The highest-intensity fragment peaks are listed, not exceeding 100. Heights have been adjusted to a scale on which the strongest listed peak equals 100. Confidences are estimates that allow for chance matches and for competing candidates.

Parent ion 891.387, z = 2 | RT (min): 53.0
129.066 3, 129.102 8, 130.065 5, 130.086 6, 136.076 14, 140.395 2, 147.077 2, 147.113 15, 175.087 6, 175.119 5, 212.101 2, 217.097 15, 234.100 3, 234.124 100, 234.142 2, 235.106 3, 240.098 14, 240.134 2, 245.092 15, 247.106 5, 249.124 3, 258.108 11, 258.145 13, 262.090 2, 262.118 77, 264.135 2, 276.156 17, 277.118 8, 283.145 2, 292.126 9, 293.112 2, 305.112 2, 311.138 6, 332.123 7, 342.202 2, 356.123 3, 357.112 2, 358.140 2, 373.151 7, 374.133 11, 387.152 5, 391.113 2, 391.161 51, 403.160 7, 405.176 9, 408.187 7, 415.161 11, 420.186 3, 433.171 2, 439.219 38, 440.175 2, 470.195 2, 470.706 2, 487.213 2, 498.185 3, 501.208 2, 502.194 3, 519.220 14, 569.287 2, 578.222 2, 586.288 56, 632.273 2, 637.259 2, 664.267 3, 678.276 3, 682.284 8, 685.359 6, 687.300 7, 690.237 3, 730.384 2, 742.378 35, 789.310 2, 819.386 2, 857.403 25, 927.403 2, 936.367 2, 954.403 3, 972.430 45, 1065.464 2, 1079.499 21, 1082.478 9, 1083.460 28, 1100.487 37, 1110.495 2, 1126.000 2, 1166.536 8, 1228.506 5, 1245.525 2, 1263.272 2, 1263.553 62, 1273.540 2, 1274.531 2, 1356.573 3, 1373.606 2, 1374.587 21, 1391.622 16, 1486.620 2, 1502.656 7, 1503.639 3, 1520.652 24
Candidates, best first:
1) NFEQYQDDGVFYEK 99%
Chemical formula: C81H108N18O28 | Theoretical neutral mass: 1780.7580 Da | Share of listed intensity explained: 81% | Bond coverage: 12 of 13 | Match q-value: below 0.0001 | Protein: Periplasmic glucan biosynthesis protein, MdoG (Pden_4350, A1BA70) | Position in protein: 333-346 | Organism: Paracoccus denitrificans | Neutral mass: 1780.759 Da
Peak labels: [(129.102, "y1-H2O"), (130.086, "y1-NH3"), (136.076, "imm. Y"), (147.113, "y1"), (234.124, "a2"), (240.098, "internal-EQ-H2O"), (245.092, "b2-NH3"), (249.124, "internal-FE-CO"), (258.108, "internal-EQ"), (258.145, "y2-H2O"), (262.118, "b2"), (276.156, "y2"), (277.118, "internal-FE"), (283.145, "internal-FY-CO"), (293.112, "internal-YE"), (311.138, "internal-FY"), (373.151, "b3-H2O"), (374.133, "b3-NH3"), (387.152, "internal-DDGV"), (391.161, "b3"), (405.176, "internal-FEQ"), (420.186, "internal-QYQ"), (439.219, "y3"), (501.208, "b4-H2O"), (502.194, "b4-NH3"), (519.220, "b4"), (586.288, "y4"), (664.267, "b5-H2O"), (682.284, "b5"), (685.359, "y5"), (687.300, "y11-H2O(2+)"), (742.378, "y6"), (857.403, "y7"), (972.430, "y8"), (1082.478, "y9-H2O"), (1083.460, "y9-NH3"), (1100.487, "y9"), (1263.553, "y10"), (1373.606, "y11-H2O"), (1374.587, "y11-NH3"), (1391.622, "y11"), (1502.656, "y12-H2O"), (1503.639, "y12-NH3"), (1520.652, "y12")]

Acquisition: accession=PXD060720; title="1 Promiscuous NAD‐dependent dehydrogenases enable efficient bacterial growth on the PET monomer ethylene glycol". The sample was sourced from Paracoccus denitrificans SD1. Conditions of this sample: material: cells. Digestion of the proteins employed trypsin. Mass spectrometer Orbitrap Exploris 480, fragmentation HCD.